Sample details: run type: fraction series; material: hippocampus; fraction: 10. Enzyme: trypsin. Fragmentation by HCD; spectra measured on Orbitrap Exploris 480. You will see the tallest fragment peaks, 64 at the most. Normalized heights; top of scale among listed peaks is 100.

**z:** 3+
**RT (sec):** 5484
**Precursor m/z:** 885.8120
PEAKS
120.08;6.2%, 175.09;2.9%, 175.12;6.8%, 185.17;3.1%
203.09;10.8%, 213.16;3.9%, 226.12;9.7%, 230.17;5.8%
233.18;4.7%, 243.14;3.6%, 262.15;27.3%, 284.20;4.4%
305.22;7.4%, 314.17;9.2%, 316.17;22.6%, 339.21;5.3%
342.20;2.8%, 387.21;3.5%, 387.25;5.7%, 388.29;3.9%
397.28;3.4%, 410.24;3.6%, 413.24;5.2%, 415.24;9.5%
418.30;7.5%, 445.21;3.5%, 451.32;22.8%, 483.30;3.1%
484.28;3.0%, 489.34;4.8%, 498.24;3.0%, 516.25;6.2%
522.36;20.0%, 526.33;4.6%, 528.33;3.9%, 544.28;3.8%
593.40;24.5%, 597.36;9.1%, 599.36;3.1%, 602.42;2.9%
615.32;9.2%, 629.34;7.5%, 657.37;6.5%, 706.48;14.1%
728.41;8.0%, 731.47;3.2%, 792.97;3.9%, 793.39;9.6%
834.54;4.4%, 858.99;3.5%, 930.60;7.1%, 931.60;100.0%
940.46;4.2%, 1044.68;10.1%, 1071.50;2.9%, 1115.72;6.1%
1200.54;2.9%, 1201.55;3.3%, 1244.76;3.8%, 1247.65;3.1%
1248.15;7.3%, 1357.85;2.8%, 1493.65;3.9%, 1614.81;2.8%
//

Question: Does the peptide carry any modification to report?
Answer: Yes, as follows: a TMTpro tag on the N-terminus and a TMTpro tag on K5.

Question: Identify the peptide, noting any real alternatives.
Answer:
1. (tmtpro)-LALEK(tmtpro)YEEMFPAFTDSR (0.99)

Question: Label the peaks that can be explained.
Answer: y1 = 175.12; y2 = 262.15; y7 = 793.39; y8 = 940.46; y9 = 1071.50; y10 = 1200.54; b1 = 418.30; b2 = 489.34; b3 = 602.42; b4 = 731.47; b8²⁺ = 792.97; imm F = 120.08; tag ion = 305.22; y10+i = 1201.55

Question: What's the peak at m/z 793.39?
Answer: The m/z 793.39 peak is y7, meaning the last 7 residues (PAFTDSR), charge 1+.

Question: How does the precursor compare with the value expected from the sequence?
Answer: Calculated m/z: 885.8043; error: +8.7 ppm.

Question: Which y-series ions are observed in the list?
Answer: y1, y2, y7, y8, y9 and y10.